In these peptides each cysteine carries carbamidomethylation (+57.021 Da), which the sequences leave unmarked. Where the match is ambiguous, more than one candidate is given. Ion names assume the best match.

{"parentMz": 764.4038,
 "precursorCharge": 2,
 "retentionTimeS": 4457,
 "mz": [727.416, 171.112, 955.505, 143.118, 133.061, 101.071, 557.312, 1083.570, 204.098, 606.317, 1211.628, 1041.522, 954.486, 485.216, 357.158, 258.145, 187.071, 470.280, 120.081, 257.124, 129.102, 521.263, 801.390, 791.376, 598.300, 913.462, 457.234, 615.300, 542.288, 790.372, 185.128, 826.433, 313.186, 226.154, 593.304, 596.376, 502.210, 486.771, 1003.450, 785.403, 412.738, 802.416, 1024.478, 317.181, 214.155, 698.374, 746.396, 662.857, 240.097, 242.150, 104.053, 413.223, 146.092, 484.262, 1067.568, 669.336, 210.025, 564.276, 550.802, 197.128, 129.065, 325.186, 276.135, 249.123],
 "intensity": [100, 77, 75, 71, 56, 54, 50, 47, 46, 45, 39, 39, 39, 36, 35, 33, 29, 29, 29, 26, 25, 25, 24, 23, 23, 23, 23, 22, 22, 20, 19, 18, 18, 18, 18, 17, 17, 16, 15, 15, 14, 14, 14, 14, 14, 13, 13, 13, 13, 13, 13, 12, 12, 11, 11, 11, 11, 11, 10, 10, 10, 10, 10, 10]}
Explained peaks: [(133.061, "y1"), (204.098, "y2"), (317.181, "y3"), (801.390, "y7"), (171.112, "b2"), (258.145, "b3"), (596.376, "b6"), (727.416, "b7"), (412.738, "b8++"), (955.505, "b9"), (1083.570, "b10"), (542.288, "b10++"), (1211.628, "b11"), (606.317, "b11++"), (662.857, "b12++"), (698.374, "b13++"), (187.071, "y2-NH3"), (143.118, "a2"), (185.128, "int(IA)"), (214.155, "int(QI-CO)"), (226.154, "int(PK)"), (242.150, "int(QI)"), (257.124, "int(QQ)"), (313.186, "int(SPK)"), (357.158, "int(PMQ)"), (470.280, "int(PKLM)"), (485.216, "int(PMQQ)"), (598.300, "int(PMQQI)"), (669.336, "int(PMQQIA)"), (101.071, "imm. Q"), (104.053, "imm. M")]
Match: AVSPKLMPMQQIAN (99%)
PTMs: none; Precursor mass error: -1.2 ppm; Source protein: Succinyl-CoA:3-ketoacid coenzyme A transferase 1, mitochondrial (OXCT1, P55809); Residues: 507-520; Taxon: Homo sapiens; Observed mass: 1526.793 Da; Order taken from the database: A1-V2, P4-L6

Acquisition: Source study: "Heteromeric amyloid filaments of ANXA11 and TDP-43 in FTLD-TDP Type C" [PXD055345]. Taxon: Homo sapiens. The sample: material: prefrontal cortex, sarkosyl-insoluble filament extract; clinical group: FTLD-TDP type C; extract: sarkosyl-insoluble, chymotrypsin digest; fraction: 2. Digestion of the proteins employed chymotrypsin. Fragment spectra were generated by HCD and measured on Q Exactive Plus.